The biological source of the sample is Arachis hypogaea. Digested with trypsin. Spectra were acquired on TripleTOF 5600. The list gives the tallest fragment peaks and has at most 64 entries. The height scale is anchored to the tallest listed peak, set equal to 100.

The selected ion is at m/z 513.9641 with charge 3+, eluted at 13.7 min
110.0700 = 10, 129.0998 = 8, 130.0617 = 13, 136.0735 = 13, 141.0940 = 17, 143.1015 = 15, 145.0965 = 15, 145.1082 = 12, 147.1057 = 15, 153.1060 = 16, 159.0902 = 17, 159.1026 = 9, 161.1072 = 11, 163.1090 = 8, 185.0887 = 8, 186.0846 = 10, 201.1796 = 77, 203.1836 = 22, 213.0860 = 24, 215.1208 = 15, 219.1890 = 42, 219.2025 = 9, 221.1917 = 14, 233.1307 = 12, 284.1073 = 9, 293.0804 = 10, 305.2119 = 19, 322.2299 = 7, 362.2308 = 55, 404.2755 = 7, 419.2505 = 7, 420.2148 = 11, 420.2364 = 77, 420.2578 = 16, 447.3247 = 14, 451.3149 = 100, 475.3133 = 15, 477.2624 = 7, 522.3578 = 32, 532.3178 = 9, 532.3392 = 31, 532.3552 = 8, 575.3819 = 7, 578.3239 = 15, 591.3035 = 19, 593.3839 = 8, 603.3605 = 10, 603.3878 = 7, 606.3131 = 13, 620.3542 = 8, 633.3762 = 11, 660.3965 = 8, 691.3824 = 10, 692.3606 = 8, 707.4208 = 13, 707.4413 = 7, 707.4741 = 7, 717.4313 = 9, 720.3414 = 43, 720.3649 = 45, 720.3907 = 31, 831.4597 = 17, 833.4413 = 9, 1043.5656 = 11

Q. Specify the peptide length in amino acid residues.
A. Its length is 8 residues.

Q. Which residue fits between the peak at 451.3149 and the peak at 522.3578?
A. The interval measures 71.0429 and matches alanine (A), residue mass 71.0371.

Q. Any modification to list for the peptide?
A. Yes, namely an iTRAQ 8-plex tag on the N-terminus and an iTRAQ 8-plex tag on K8.

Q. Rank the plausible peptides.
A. (+304.21)-DWNIGQAK(+304.21) (prob. 99%)

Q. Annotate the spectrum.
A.
159.0902 immonium W
305.2119 cleaved tag
420.2364 b1+
451.3149 y1+
522.3578 y2+
578.3239 a2+
606.3131 b2+
633.3762 y3-NH3+
692.3606 a3+
707.4413 y4+
720.3649 b3+
833.4413 b4+

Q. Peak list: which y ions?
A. y1, y2 and y4.

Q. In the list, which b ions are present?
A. b1, b2, b3 and b4.